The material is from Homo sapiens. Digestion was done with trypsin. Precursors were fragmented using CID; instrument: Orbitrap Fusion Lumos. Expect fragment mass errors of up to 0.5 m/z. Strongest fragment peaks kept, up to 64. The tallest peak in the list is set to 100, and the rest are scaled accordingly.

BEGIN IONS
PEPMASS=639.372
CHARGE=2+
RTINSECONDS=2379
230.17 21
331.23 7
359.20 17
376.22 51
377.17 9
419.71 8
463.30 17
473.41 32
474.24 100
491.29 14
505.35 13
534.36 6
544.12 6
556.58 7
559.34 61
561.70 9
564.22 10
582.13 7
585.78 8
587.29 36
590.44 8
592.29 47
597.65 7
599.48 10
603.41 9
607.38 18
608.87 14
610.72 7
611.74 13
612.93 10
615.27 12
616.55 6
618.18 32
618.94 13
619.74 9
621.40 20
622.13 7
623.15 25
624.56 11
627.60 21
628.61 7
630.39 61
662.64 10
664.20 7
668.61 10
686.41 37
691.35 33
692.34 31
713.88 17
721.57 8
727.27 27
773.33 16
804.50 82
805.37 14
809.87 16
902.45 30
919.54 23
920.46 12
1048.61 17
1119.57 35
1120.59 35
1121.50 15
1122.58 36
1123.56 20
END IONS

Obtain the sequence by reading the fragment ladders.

The precursor sits at m/z 639.372 with charge 2+, so the neutral mass is 1276.729 Da.

We read the y series from the C-terminus, starting from water plus a proton (19.018):
y1 376.22: +357.20 = K(+229.16)
y2 505.35: +129.13 = E
y3 592.29: +86.94 = S
y4 691.35: +99.06 = V
y5 804.50: +113.15 = L/I
y6 919.54: +115.04 = D
MH+ - last y ion: 358.20 = E with the terminal +229.16

Starting from a proton (1.007), the b series reads from the N-terminus:
b1 359.20: +358.19 = E with the terminal +229.16
b2 474.24: +115.04 = D
b3 587.29: +113.05 = L/I
b4 686.41: +99.12 = V
b5 773.33: +86.92 = S
b6 902.45: +129.12 = E
From the last b ion to the whole peptide (MH+ - H2O): 357.28 = K(+229.16)

Match = [TMT6plex]-EDLVSEK[TMT6plex], mass (calc.) = 1276.728 Da. These steps cannot tell L from I.

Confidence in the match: 99%
Annotation:
* 331.23 = a1
* 359.20 = b1
* 376.22 = y1
* 377.17 = y1 13C
* 474.24 = b2
* 505.35 = y2
* 559.34 = a3
* 587.29 = b3
* 592.29 = y3
* 630.39 = parent-H2O(2+)
* 686.41 = b4
* 691.35 = y4
* 773.33 = b5
* 804.50 = y5
* 805.37 = y5 13C
* 902.45 = b6
* 919.54 = y6
* 920.46 = y6 13C